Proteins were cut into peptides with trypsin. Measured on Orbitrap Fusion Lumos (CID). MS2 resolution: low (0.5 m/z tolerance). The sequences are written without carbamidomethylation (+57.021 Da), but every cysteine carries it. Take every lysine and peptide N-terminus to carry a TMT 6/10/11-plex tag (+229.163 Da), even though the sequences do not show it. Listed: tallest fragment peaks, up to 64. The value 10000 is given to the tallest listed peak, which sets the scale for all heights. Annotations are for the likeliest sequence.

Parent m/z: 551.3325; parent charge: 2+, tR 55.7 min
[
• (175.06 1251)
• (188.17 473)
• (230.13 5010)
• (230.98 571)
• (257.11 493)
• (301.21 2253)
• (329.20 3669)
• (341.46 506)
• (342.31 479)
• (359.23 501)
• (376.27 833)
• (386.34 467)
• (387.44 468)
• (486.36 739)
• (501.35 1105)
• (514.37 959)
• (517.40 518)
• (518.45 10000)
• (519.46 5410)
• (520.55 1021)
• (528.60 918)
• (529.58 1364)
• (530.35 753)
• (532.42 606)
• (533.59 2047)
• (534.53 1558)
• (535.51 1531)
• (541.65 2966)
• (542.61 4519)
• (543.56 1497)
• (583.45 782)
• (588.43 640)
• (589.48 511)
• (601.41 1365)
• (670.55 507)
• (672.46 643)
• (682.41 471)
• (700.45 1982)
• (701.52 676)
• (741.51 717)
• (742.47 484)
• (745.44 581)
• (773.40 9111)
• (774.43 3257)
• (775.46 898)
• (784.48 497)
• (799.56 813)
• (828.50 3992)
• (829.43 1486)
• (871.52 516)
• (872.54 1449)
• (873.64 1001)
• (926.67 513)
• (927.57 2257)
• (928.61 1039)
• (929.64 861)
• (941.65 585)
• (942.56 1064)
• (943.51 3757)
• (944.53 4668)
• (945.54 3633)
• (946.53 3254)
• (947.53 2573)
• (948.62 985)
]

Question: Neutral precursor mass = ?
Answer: Multiplying (m/z − 1.00728) by 2 gives a neutral mass of 1100.650 Da.

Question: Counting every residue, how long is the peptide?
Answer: Peptide length = 8 residues.

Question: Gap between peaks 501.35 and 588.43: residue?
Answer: The distance between the peaks is 87.08, which fits the residue mass of serine (S), 87.03.

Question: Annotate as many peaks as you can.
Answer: 175.06 = y1, 257.11 = y2-17, 301.21 = a1, 329.20 = b1, 386.34 = b2, 387.44 = y7^2+, 486.36 = a3, 501.35 = y4, 514.37 = b3, 542.61 = parent-18^2+, 583.45 = b4-18, 588.43 = y5, 601.41 = b4, 672.46 = a5, 682.41 = b5-18, 700.45 = b5, 701.52 = b5 isotope, 773.40 = y7, 774.43 = y7 isotope, 828.50 = b6, 829.43 = b6 isotope, 927.57 = b7, 928.61 = b7 isotope

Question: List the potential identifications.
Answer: VGQSVQVR, probability 99%

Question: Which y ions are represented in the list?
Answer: y1, y4, y5 and y7.

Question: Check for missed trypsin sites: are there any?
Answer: None present.

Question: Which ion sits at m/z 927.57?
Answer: The ion observed at m/z 927.57 is b7. It represents the first 7 residues (VGQSVQV), charge 1+.